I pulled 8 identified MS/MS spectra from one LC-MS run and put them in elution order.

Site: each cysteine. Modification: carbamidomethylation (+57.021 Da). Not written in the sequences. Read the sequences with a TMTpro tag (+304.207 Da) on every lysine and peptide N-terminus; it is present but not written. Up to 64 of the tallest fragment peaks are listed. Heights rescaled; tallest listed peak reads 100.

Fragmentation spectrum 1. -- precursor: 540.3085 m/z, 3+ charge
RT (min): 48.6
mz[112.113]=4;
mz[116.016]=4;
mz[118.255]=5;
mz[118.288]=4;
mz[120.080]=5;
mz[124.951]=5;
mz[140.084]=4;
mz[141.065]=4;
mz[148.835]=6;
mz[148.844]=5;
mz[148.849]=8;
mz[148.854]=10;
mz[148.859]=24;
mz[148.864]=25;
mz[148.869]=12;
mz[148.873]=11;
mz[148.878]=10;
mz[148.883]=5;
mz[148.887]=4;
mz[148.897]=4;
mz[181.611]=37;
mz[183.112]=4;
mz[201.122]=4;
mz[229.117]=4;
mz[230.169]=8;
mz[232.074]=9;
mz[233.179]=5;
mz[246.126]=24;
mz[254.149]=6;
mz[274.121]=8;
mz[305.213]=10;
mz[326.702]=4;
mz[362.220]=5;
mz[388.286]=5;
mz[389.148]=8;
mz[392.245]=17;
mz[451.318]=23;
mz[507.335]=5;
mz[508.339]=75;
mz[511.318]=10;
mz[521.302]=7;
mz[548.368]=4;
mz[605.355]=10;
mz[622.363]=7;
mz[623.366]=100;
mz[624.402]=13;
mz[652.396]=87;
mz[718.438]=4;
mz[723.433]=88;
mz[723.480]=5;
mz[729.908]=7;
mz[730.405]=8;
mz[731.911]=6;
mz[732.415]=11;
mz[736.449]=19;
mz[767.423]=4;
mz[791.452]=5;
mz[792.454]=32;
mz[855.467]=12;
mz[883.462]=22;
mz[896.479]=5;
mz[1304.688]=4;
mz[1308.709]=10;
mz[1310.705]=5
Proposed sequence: SFLACLDGK [firm, 99%]
Explained peaks: 120.080 (imm F) | 201.122 (internal LD-CO) | 229.117 (internal LD) | 232.074 (internal AC) | 246.126 (internal CL-CO) | 274.121 (internal CL) | 305.213 (tag ion) | 389.148 (internal CLD) | 392.245 (b1) | 451.318 (y1) | 508.339 (y2) | 511.318 (a2) | 521.302 (b2-H2O) | 605.355 (y3-H2O) | 623.366 (y3) | 624.402 (a3) | 652.396 (b3) | 718.438 (y4-H2O) | 723.433 (b4) | 736.449 (y4) | 855.467 (a5) | 883.462 (b5) | 896.479 (y5)

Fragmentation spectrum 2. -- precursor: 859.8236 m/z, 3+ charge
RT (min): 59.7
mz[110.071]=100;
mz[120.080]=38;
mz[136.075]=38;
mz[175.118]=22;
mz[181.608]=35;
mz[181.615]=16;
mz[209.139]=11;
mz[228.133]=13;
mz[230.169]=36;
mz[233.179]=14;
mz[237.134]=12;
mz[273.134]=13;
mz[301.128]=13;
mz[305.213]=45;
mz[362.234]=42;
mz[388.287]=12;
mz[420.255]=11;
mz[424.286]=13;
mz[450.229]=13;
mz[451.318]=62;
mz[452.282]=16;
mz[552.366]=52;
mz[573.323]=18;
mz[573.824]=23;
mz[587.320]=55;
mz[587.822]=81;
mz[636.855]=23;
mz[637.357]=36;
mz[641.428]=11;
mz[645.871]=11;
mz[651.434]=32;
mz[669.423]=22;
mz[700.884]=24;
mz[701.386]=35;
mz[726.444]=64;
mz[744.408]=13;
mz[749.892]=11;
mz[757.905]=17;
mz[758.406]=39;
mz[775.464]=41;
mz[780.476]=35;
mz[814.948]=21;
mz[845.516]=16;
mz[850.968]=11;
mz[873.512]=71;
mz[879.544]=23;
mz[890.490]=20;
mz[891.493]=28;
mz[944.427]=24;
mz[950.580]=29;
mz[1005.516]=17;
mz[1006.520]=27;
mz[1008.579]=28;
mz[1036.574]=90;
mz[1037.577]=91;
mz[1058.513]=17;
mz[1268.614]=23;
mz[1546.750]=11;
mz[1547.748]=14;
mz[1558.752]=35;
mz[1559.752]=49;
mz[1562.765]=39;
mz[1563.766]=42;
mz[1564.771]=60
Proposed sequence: GPPLGFYHVQNIAVEVTK [firm, 99%]
Explained peaks: 110.071 (imm H) | 120.080 (imm F) | 136.075 (imm Y) | 209.139 (internal HV-CO) | 228.133 (internal VQ) | 237.134 (internal HV) | 273.134 (internal YH-CO) | 301.128 (internal YH) | 305.213 (tag ion) | 362.234 (b1) | 451.318 (y1) | 552.366 (y2) | 587.320 (b8^2) | 636.855 (b9^2) | 637.357 (b9^2 13C) | 641.428 (a4) | 651.434 (y3) | 669.423 (b4) | 700.884 (b10^2) | 701.386 (b10^2 13C) | 726.444 (b5) | 757.905 (b11^2) | 780.476 (y4) | 845.516 (a6) | 873.512 (b6) | 879.544 (y5) | 890.490 (b14-H2O^2) | 950.580 (y6) | 1008.579 (a7) | 1036.574 (b7) | 1037.577 (b7 13C)

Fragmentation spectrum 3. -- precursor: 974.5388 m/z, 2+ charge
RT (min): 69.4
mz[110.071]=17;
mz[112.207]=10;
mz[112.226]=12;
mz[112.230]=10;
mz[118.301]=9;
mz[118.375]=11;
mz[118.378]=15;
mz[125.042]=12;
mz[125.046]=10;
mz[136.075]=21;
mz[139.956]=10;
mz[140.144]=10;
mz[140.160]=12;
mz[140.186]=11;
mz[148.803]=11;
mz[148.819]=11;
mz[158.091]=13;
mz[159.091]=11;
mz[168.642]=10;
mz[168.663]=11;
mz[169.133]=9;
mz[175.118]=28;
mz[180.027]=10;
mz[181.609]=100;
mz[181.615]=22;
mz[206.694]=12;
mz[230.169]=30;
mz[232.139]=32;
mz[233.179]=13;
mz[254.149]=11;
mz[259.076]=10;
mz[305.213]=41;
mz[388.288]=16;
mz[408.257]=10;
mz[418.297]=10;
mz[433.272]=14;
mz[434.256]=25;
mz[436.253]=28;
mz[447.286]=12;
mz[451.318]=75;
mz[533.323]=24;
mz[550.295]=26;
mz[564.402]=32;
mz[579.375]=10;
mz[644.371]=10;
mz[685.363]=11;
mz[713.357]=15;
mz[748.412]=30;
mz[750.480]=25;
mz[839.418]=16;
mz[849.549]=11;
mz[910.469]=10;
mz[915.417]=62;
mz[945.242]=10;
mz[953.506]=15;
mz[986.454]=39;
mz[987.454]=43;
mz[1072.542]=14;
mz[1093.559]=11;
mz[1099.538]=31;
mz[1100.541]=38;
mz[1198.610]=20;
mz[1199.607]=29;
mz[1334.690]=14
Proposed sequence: MNYSDAIVWLK [good, 90%]
Explained peaks: 136.075 (imm Y) | 159.091 (imm W) | 305.213 (tag ion) | 408.257 (a1) | 436.253 (b1) | 451.318 (y1) | 550.295 (b2) | 564.402 (y2) | 685.363 (a3) | 713.357 (b3) | 748.412 (y10-NH3^2) | 750.480 (y3) | 849.549 (y4) | 915.417 (b5) | 986.454 (b6) | 987.454 (b6 13C) | 1099.538 (b7) | 1100.541 (b7 13C) | 1198.610 (b8) | 1199.607 (b8 13C)

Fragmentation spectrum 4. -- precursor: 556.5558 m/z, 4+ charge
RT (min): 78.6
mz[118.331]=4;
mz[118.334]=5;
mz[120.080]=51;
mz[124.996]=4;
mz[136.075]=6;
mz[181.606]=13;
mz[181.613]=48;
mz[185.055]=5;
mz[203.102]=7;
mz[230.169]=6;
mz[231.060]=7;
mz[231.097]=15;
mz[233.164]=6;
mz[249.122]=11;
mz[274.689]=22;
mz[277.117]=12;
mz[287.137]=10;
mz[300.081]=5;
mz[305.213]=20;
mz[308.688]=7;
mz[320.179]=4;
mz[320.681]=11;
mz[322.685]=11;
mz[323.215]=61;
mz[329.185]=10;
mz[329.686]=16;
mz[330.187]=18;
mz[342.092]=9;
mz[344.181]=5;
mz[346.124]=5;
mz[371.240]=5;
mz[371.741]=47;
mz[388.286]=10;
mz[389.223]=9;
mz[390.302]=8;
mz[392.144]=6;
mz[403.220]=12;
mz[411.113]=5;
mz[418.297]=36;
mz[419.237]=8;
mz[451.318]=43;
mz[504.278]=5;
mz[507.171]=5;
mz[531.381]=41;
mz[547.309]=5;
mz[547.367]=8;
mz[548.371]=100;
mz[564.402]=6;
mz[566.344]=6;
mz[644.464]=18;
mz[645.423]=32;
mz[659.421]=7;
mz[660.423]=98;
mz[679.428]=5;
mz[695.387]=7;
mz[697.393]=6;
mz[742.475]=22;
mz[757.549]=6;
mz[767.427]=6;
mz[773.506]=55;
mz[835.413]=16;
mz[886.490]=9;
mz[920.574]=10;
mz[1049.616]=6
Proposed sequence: LLELFEDDSDPPPK [firm, 99%]
Explained peaks: 120.080 (imm F) | 231.060 (internal DD) | 249.122 (internal FE-CO) | 274.689 (y2^2) | 277.117 (internal FE) | 305.213 (tag ion) | 323.215 (y3^2) | 371.741 (y4^2) | 390.302 (a1) | 392.144 (internal FED) | 418.297 (b1) | 451.318 (y1) | 507.171 (internal FEDD) | 531.381 (b2) | 548.371 (y2) | 645.423 (y3) | 660.423 (b3) | 742.475 (y4) | 773.506 (b4) | 920.574 (b5) | 1049.616 (b6)

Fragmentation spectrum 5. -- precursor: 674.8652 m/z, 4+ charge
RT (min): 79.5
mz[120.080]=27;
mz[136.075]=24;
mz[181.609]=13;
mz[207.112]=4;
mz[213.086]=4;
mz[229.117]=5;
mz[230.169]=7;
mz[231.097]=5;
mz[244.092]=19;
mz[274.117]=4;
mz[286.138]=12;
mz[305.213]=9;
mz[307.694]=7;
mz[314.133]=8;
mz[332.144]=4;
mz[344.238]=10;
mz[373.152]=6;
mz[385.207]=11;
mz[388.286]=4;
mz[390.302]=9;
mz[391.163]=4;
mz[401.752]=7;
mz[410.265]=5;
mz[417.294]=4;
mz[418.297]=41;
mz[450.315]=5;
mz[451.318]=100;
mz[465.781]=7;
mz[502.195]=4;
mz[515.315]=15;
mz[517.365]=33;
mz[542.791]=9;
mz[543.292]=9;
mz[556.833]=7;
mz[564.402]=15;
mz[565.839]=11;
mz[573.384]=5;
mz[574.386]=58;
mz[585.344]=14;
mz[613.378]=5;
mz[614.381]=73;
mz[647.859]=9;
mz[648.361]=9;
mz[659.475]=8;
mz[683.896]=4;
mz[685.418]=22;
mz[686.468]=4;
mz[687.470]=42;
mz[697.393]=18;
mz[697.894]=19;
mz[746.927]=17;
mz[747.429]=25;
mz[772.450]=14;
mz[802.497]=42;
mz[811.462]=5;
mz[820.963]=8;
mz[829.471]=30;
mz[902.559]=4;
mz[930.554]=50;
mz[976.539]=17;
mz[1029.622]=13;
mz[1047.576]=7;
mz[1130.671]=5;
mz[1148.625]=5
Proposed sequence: IVGLDQVTGMTETAFGSAYK [firm, 99%]
Explained peaks: 120.080 (imm F) | 136.075 (imm Y) | 213.086 (internal TE-H2O) | 229.117 (internal LD) | 231.097 (internal TE) | 244.092 (internal DQ) | 286.138 (internal GLD) | 305.213 (tag ion) | 307.694 (y2^2) | 314.133 (internal TET-H2O) | 332.144 (internal TET) | 385.207 (internal VGLD) | 390.302 (a1) | 391.163 (internal TGMT) | 418.297 (b1) | 451.318 (y1) | 517.365 (b2) | 574.386 (b3) | 614.381 (y2) | 659.475 (a4) | 685.418 (y3) | 687.470 (b4) | 772.450 (y4) | 802.497 (b5) | 811.462 (y5-H2O) | 829.471 (y5) | 902.559 (a6) | 930.554 (b6) | 976.539 (y6) | 1029.622 (b7) | 1047.576 (y7) | 1130.671 (b8) | 1148.625 (y8)

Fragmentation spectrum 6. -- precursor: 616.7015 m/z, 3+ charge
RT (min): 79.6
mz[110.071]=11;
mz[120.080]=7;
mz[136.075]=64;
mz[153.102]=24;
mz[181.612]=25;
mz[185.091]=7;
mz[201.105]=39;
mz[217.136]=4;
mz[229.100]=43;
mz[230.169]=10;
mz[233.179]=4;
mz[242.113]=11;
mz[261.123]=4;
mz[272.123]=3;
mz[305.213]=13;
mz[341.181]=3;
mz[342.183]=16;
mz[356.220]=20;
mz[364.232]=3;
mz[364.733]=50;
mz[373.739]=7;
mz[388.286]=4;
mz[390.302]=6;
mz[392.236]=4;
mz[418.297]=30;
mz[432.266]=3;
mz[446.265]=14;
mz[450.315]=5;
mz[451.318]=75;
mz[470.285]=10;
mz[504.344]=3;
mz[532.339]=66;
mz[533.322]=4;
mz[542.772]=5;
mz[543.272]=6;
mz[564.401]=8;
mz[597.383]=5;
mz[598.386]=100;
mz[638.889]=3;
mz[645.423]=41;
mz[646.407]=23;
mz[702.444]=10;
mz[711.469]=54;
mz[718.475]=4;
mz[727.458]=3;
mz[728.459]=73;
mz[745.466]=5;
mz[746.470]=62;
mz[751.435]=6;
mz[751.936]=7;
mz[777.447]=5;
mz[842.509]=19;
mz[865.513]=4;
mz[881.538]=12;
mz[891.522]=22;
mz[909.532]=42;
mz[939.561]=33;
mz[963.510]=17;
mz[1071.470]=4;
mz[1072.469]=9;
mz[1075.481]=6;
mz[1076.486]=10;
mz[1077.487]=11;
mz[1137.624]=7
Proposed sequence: LNITYPMLFK [firm, 99%]
Explained peaks: 120.080 (imm F) | 136.075 (imm Y) | 201.105 (internal PM-CO) | 229.100 (internal PM) | 261.123 (internal YP) | 305.213 (tag ion) | 342.183 (internal PML) | 390.302 (a1) | 418.297 (b1) | 451.318 (y1) | 470.285 (y5^2) | 504.344 (a2) | 532.339 (b2) | 598.386 (y2) | 645.423 (b3) | 711.469 (y3) | 718.475 (a4) | 728.459 (b4-H2O) | 746.470 (b4) | 842.509 (y4) | 881.538 (a5) | 891.522 (b5-H2O) | 909.532 (b5) | 939.561 (y5) | 1137.624 (b7)

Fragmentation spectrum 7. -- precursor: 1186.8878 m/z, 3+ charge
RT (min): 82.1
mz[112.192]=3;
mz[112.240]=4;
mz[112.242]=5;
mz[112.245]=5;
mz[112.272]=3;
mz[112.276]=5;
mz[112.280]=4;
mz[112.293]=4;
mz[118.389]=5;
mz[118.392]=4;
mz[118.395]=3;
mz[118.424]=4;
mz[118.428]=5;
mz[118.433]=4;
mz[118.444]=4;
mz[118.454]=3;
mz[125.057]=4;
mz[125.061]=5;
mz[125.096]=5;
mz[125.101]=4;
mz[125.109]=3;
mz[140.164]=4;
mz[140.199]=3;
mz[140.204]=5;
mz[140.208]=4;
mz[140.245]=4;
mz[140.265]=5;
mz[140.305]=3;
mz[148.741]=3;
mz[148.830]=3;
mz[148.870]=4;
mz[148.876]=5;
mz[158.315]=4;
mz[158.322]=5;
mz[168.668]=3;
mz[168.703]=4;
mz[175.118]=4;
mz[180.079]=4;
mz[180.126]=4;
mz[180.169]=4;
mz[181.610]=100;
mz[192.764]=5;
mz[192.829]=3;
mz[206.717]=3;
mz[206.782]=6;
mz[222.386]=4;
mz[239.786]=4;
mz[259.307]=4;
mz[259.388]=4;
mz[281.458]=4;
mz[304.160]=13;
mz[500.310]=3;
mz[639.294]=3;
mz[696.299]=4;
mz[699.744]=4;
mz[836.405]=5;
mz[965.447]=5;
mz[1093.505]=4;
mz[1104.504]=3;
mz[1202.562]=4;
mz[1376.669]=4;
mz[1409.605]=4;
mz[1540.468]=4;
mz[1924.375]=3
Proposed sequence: ESSNNEQDNSLLEQYLTSVQQLEDADER [good, 90%]
Explained peaks: 175.118 (y1) | 304.160 (y2) | 836.405 (b5) | 965.447 (b6) | 1093.505 (b7) | 1202.562 (y10) | 1409.605 (b10)

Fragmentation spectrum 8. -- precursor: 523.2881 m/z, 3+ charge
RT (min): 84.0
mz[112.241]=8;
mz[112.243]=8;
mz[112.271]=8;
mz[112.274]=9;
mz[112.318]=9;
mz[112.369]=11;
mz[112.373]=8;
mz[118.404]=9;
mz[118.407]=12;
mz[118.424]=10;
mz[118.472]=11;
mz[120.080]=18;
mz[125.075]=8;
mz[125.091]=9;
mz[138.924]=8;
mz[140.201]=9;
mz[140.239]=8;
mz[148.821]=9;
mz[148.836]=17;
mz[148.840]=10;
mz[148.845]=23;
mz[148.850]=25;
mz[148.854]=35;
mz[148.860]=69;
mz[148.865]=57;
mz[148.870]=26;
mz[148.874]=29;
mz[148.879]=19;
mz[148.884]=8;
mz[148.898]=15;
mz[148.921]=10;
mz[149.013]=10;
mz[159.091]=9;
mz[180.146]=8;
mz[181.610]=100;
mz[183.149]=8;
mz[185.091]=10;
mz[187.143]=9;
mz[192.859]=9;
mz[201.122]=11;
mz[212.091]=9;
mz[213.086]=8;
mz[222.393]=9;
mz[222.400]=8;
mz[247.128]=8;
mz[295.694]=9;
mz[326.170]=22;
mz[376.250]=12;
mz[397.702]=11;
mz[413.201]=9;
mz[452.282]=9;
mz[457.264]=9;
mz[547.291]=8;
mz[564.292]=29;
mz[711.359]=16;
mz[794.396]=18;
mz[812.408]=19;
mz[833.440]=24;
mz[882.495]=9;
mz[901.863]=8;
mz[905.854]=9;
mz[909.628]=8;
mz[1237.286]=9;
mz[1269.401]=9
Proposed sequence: DSGFTIVSPLDI [good, 90%]
Explained peaks: 120.080 (imm F) | 247.128 (y2) | 457.264 (y4) | 564.292 (b3) | 711.359 (b4) | 794.396 (b5-H2O) | 812.408 (b5)

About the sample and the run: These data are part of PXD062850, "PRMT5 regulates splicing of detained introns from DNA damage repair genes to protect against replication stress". The sample under study is from Homo sapiens. The study asks why Merkel cell carcinoma cells are sensitive to PRMT5 inhibition. Cells were treated with a PRMT5 inhibitor for 4, 8 or 12 days and profiled by multiplexed TMT proteomics, alongside CRISPR screening and transcriptome analysis of detained intron splicing. Recorded for this sample: material: Merkel cell carcinoma cells. Proteins were proteolysed with trypsin. Fragment spectra were generated by HCD and measured on Orbitrap Eclipse.